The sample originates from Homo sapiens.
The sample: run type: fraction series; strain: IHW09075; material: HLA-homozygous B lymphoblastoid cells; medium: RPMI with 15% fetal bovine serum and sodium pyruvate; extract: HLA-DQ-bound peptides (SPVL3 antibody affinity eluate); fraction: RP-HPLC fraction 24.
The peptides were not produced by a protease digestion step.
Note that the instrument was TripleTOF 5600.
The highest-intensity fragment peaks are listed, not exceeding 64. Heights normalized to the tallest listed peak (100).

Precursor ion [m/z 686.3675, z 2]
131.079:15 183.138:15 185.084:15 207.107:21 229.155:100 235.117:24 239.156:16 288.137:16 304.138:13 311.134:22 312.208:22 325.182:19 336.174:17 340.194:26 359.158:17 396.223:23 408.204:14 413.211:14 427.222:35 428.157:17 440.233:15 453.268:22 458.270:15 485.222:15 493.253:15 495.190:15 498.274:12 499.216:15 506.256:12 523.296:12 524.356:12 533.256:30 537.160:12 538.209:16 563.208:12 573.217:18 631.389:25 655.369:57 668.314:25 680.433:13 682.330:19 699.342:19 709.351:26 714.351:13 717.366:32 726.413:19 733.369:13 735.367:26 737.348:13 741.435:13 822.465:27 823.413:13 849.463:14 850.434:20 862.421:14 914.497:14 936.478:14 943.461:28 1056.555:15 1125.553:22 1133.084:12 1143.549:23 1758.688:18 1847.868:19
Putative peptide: SFSPGGLAPEISPL (99%)
Precursor mass error: +8.9 ppm
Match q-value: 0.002
Protein's organism: Homo sapiens
Interpreted peaks: a2 (207.107); y2 (229.155); b2 (235.117); b3-H2O (304.138); internal PEI (340.194); internal PGGLA (396.223); internal PEIS (427.222); b6 (533.256); y6 (655.369); b8-H2O (699.342); b8 (717.366); y7 (726.413); b10 (943.461); b11 (1056.555); b12-H2O (1125.553); b12 (1143.549)